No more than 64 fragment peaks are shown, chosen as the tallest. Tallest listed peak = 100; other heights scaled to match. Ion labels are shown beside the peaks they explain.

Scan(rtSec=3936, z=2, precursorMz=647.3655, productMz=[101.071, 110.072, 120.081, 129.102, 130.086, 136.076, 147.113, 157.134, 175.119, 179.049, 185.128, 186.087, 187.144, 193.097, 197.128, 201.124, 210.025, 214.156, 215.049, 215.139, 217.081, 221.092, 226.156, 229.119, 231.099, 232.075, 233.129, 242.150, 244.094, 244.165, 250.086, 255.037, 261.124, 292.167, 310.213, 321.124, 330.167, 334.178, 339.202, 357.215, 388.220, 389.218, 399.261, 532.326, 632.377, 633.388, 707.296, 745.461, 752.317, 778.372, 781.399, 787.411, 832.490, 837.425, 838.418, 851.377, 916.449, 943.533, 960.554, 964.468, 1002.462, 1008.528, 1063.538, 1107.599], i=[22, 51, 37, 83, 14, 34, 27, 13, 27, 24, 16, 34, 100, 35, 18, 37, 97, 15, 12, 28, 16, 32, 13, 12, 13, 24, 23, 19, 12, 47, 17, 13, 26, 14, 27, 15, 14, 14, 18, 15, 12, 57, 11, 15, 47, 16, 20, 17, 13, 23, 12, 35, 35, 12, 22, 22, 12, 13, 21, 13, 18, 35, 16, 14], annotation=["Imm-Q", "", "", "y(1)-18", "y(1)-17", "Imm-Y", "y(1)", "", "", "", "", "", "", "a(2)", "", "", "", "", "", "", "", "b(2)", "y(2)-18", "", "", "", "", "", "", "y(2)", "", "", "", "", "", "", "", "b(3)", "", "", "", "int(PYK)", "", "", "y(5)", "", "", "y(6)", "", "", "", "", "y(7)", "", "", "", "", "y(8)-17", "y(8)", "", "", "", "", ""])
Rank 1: GYIQSLPYKPK
Probability: 99%
Mods: none; Calculated monoisotopic mass: 1292.7129 Da; Share of listed intensity explained: 32%; Backbone bonds with an ion: 7 of 10; Protein match: Mitogen-activated protein kinase (DPMN_007746, A0A9D4MWR7); Residues: 314-324; Measured neutral mass: 1292.716 Da; Order not shown by the fragments: G1-Y2, P7-K9

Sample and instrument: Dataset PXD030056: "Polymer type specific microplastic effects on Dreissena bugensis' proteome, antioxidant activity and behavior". Taxon: Dreissena rostriformis bugensis. Quagga mussels (Dreissena bugensis) were exposed for nine days to microplastic particles of polyamide, polyethylene terephthalate, polystyrene or polylactic acid, or to ground mussel shell as a natural particle control. Behaviour, antioxidant enzyme activity and the digestive gland proteome were compared between exposure groups. Digestion enzyme: trypsin. Instrument of acquisition: Q Exactive HF-X.